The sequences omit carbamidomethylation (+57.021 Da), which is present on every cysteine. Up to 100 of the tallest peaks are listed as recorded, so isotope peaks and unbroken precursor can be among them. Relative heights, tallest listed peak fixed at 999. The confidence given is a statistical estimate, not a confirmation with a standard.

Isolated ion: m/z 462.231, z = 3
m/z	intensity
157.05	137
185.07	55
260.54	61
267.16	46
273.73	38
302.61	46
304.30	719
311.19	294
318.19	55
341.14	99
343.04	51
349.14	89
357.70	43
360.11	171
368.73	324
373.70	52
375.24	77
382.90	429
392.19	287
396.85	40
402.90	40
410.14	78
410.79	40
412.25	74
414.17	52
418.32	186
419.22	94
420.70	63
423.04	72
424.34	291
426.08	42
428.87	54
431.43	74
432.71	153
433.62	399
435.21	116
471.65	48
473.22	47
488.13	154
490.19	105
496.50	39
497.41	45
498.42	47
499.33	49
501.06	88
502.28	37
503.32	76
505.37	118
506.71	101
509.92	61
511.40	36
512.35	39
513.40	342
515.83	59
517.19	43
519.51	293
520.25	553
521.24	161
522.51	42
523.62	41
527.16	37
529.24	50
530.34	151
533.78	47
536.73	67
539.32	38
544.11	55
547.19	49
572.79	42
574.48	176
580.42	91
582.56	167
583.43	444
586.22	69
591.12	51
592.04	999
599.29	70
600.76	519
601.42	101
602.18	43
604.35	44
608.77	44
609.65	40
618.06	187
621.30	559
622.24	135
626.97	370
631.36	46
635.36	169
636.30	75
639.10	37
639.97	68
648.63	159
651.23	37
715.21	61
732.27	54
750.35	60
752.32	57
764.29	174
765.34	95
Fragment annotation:
360.11 → y3 +RAN
520.25 → y4 +C
621.30 → y5 +T
311.19 → y5++
750.35 → y6 +E
600.76 → y9++ +RFF
185.07 → b2 +AI
341.14 → b3 +R
488.13 → b4 +F
635.36 → b5 +F
764.29 → b6 +E
382.90 → b6++
433.62 → b7++ +T
513.40 → b8++ +C
626.97 → b10++ +RA
418.32 → b10+++
424.34 → b7-H2O++
157.05 → a2
521.24 → y4 13C
622.24 → y5 13C
636.30 → b5 13C
765.34 → b6 13C
Top candidate: AIRFFETCRAN
Probability: 0.99
Modified residues: only the fixed ones
Chemical formula: C60H93N19O17S
Share of listed intensity explained: 41%
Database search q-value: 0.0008
Organism: Schizosaccharomyces pombe
Neutral mass: 1383.671 Da
Termini: one end was not made by the enzyme
Stretches of unproven order: A1-I2, R9-A10

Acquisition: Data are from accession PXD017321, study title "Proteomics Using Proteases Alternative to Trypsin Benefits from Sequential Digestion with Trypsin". The sample was obtained from Schizosaccharomyces pombe OY26. The sample: strain: oy26; material: whole cell lysate; extract: in-gel digest with AspN. The protease used was Asp-N. Instrument used: LTQ Orbitrap Elite. Fragmentation used: CID. Low-resolution MS/MS; allow 0.5 m/z on fragment masses.